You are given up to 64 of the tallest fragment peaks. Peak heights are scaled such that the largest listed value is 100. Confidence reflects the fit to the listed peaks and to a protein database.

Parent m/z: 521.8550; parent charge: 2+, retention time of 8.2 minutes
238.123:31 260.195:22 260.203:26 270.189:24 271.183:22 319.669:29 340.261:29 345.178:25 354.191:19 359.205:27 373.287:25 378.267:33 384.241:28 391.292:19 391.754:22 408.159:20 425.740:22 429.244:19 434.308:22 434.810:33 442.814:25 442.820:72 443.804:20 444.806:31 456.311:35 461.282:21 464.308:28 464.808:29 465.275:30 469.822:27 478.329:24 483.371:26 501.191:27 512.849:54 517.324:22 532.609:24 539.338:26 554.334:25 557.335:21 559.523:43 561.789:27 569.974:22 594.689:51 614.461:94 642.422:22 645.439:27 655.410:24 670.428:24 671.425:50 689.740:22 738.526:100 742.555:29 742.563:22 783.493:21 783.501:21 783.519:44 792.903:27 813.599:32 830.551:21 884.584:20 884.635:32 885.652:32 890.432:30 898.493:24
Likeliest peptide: SAAAKKILIK
Certainty: 0.99
Alternatives: none
PTMs: none
Calculated monoisotopic mass: 1041.6910 Da
Precursor mass error: +4.2 ppm
Bond coverage: 8 of 9
Protein's organism: Mus musculus
Order not fixed by the main ion series: I9-K10
Interpreted peaks: y2 = 260.195, y3 = 373.287, y5 = 614.461, y6 = 742.555, y7 = 813.599, y8 = 884.635, y8^2 = 442.820, y9^2 = 478.329, b5 = 429.244, b6 = 557.335, b7 = 670.428, b8 = 783.501, y8-NH3^2 = 434.308, y9-NH3^2 = 469.822, b6-H2O = 539.338, prec-H2O^2 = 512.849, int. ILI = 340.261

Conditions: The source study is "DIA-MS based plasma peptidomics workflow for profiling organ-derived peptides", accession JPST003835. Taxonomy: Mus musculus. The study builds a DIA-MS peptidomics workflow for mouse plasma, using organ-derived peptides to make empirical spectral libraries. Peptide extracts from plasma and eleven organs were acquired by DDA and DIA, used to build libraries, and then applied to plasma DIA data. Sample conditions: material: liver; extract: endogenous peptide extract. These peptides were analyzed without prior protease digestion. The instrument was timsTOF HT.